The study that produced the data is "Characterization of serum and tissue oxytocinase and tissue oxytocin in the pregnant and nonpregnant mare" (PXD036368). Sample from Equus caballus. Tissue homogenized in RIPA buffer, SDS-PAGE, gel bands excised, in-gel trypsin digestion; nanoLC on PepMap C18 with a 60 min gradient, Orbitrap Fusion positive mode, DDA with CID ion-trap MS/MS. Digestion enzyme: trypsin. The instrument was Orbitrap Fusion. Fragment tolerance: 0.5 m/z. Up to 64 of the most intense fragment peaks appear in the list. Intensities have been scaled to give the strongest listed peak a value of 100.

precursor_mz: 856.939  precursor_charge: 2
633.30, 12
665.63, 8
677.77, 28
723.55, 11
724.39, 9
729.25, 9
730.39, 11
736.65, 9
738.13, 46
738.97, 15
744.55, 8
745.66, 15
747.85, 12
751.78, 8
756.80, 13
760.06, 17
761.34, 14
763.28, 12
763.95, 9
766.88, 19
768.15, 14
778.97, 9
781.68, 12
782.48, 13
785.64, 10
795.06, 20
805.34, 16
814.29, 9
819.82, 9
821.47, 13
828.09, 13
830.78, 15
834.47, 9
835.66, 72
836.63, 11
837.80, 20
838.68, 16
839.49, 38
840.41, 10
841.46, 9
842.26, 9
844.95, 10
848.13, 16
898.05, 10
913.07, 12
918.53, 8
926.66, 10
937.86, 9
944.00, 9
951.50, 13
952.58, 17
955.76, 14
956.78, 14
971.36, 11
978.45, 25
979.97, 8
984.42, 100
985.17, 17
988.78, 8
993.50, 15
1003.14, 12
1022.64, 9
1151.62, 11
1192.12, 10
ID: EGYVLTVVEGTVGDFK
Posterior probability: 90%
PTMs: none; Molecular formula: C78H121N17O26; Calculated mass: 1711.8669 Da; Backbone bonds with an ion: 3 of 15; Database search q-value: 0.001; Taxon: Equus caballus; Precursor neutral mass: 1711.863 Da
Marked peaks:
633.30, 12 = unknown
665.63, 8 = unknown
677.77, 28 = unknown
723.55, 11 = y7
724.39, 9 = unknown
729.25, 9 = unknown
730.39, 11 = unknown
736.65, 9 = unknown
738.13, 46 = unknown
738.97, 15 = unknown
744.55, 8 = unknown
745.66, 15 = unknown
747.85, 12 = unknown
751.78, 8 = unknown
756.80, 13 = unknown
760.06, 17 = unknown
761.34, 14 = unknown
763.28, 12 = unknown
763.95, 9 = unknown
766.88, 19 = unknown
768.15, 14 = unknown
778.97, 9 = unknown
781.68, 12 = unknown
782.48, 13 = unknown
785.64, 10 = unknown
795.06, 20 = unknown
805.34, 16 = unknown
814.29, 9 = unknown
819.82, 9 = unknown
821.47, 13 = unknown
828.09, 13 = unknown
830.78, 15 = unknown
834.47, 9 = unknown
835.66, 72 = unknown
836.63, 11 = unknown
837.80, 20 = unknown
838.68, 16 = unknown
839.49, 38 = unknown
840.41, 10 = unknown
841.46, 9 = unknown
842.26, 9 = unknown
844.95, 10 = unknown
848.13, 16 = parent-H2O++
898.05, 10 = unknown
913.07, 12 = unknown
918.53, 8 = unknown
926.66, 10 = unknown
937.86, 9 = unknown
944.00, 9 = unknown
951.50, 13 = y9
952.58, 17 = unknown
955.76, 14 = unknown
956.78, 14 = unknown
971.36, 11 = unknown
978.45, 25 = unknown
979.97, 8 = unknown
984.42, 100 = unknown
985.17, 17 = unknown
988.78, 8 = unknown
993.50, 15 = unknown
1003.14, 12 = unknown
1022.64, 9 = unknown
1151.62, 11 = y11
1192.12, 10 = unknown